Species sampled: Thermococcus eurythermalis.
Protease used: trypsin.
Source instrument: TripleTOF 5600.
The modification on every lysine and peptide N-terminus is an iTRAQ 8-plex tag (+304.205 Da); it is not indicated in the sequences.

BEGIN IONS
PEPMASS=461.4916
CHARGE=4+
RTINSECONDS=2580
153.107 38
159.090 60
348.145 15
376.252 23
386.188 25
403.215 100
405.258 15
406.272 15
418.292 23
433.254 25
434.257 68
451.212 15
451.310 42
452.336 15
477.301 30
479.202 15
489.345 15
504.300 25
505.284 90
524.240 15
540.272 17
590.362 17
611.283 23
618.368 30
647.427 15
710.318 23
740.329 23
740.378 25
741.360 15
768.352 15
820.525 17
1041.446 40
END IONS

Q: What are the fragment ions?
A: y3 +PMR at 403.215; y4 +H at 540.272; y5 +A at 611.283; y6 +E at 740.329; y8 +DW at 1041.446; b1 +E at 434.257; b2 +A at 505.284; b3 +I at 618.368; y3-NH3 at 386.188; a1 at 406.272; a2 at 477.301; a3 at 590.362; W immonium at 159.090

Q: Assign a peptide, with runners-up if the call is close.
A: EAILADWEAHPMR
Certainty: 99%

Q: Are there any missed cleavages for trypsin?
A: The peptide contains none.